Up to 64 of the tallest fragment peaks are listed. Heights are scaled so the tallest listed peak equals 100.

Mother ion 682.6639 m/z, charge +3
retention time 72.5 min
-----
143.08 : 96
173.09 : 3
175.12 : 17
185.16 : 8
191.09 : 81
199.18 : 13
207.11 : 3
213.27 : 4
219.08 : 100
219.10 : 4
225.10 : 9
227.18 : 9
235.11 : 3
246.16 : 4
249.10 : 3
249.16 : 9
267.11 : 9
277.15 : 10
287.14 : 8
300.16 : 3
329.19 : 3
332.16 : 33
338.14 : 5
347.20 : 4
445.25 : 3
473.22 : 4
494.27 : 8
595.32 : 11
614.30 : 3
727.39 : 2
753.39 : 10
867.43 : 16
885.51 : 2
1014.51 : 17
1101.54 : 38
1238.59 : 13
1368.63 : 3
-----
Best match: SMILYAEHSFNASTFTAR
How sure: confident, 99%
Modifications: none
Chemical formula: C91H136N24O28S
Error: +1.1 ppm
Bonds covered: 13 of 17
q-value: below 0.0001
Precursor neutral mass: 2044.970 Da
Order not fixed by the main ion series: S1-M2, Y5-E7, A12-S13
Ions assigned:
-----
143.08 : 96 none
173.09 : 3 TA internal
175.12 : 17 y1
185.16 : 8 none
191.09 : 81 a2
199.18 : 13 IL-CO internal
207.11 : 3 YA-CO internal
213.27 : 4 none
219.08 : 100 b2
219.10 : 4 none
225.10 : 9 HS internal
227.18 : 9 IL internal
235.11 : 3 YA internal
246.16 : 4 y2
249.10 : 3 EH-H2O internal
249.16 : 9 LY-CO internal
267.11 : 9 EH internal
277.15 : 10 LY internal
287.14 : 8 none
300.16 : 3 none
329.19 : 3 y3-H2O
332.16 : 33 b3
338.14 : 5 AEH internal
347.20 : 4 y3
445.25 : 3 b4
473.22 : 4 none
494.27 : 8 y4
595.32 : 11 y5
614.30 : 3 none
727.39 : 2 none
753.39 : 10 y7
867.43 : 16 y8
885.51 : 2 none
1014.51 : 17 y9
1101.54 : 38 y10
1238.59 : 13 y11
1368.63 : 3 none
-----

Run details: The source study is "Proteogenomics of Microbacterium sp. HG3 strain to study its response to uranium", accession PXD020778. Organism(s): Microbacterium sp. Sample conditions: strain: HG3. Peptides were produced with trypsin as the protease. The measurements were made on Q Exactive HF.